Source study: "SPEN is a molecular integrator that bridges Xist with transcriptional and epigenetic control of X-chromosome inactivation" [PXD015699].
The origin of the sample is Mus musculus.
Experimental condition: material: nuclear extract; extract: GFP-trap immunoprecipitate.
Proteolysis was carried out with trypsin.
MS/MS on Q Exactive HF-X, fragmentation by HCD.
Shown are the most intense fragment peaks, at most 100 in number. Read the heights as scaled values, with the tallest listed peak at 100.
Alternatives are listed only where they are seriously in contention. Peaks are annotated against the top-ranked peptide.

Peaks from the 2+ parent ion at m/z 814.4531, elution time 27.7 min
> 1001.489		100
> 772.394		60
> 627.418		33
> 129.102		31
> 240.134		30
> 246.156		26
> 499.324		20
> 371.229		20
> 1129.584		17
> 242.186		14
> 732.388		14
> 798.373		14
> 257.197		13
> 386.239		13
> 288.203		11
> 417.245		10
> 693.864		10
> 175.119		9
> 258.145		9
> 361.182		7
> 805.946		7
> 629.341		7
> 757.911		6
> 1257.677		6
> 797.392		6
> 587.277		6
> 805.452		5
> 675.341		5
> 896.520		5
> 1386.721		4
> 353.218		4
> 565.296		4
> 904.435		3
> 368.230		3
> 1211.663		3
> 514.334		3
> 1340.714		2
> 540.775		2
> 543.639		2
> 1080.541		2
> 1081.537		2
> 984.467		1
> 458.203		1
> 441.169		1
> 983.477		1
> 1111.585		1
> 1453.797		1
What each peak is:
- y1, 175.119
- int KE-H2O, 240.134
- b2, 242.186
- int KK, 257.197
- int KE, 258.145
- y2, 288.203
- b3-H2O, 353.218
- int KEK-H2O, 368.230
- b3, 371.229
- int KEK, 386.239
- y3, 417.245
- b4, 499.324
- int KEKK, 514.334
- y10^2, 565.296
- b5, 627.418
- y11^2, 629.341
- y12^2, 693.864
- y6, 732.388
- y13^2, 757.911
- precursor-H2O^2, 805.452
- precursor-NH3^2, 805.946
- b8, 896.520
- y8, 904.435
- y9-H2O, 983.477
- y9-NH3, 984.467
- y9, 1001.489
- y10, 1129.584
- b11, 1211.663
- y11, 1257.677
- b12, 1340.714
- y12, 1386.721
- b13, 1453.797
Best match: LKEKKPGDLSDELR
Match confidence: 99%
Mods: none
Formula: C70H122N20O24
Mass error: -1.5 ppm
Bonds covered: 10 of 13
From protein: Splicing factor 3B subunit 2 (Sf3b2, Q3UJB0)
Protein positions: 584-597
Protein's organism: Mus musculus
Measured neutral mass: 1626.892 Da